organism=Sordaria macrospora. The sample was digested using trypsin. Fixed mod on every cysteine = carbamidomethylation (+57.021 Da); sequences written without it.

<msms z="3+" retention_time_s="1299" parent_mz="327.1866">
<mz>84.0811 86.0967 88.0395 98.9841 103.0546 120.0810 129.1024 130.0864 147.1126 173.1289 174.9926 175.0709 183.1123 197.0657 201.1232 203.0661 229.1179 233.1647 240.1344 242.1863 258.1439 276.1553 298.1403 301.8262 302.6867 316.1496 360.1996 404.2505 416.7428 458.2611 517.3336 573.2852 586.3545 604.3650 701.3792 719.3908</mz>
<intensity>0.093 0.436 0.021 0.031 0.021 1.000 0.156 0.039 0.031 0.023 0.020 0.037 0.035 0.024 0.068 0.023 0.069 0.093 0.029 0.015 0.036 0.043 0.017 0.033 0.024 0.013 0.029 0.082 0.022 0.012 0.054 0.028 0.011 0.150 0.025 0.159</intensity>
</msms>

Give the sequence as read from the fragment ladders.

The precursor's neutral mass is 978.538 Da, given m/z 327.1866 and charge 3+.

Take water plus a proton (19.018) as the start and read the y series from the C-terminus:
y1 147.1126: +128.0948 = K
y2 276.1553: +129.0427 = E
y3 404.2505: +128.0952 = K
y4 517.3336: +113.0831 = L/I
y5 604.3650: +87.0314 = S
y6 719.3908: +115.0258 = D
Subtract the last y ion from the whole peptide (MH+): 260.15 = a gap, perhaps F + L/I

These singly charged ions give only part of the sequence: <gap 260.15>DSLKEK. I and L are not distinguished.

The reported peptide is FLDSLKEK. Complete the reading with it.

260.15 Da is FL, whose residues add up to 260.152.
Total: 978.539 Da calculated, 978.538 Da from the precursor.

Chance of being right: 0.99
Peak identities: imm. F (120.0810), imm. L/I (86.0967), y6 (719.3908), y1-H2O (129.1024), y5 (604.3650), imm. K-NH3 (84.0811), a2 (233.1647), y3 (404.2505), int LD (229.1179), int SL (201.1232), y4 (517.3336), y2 (276.1553), y1-NH3 (130.0864), int DS-CO (175.0709), y2-H2O (258.1439), int SL-H2O (183.1123), y1 (147.1126), y6^2 (360.1996), y6-H2O (701.3792), y5^2 (302.6867), int DS (203.0661), int SL-CO (173.1289), y7^2 (416.7428), imm. D (88.0395), int LDS-H2O (298.1403), int LK (242.1863), int LDS (316.1496), int SLKE (458.2611), y5-H2O (586.3545)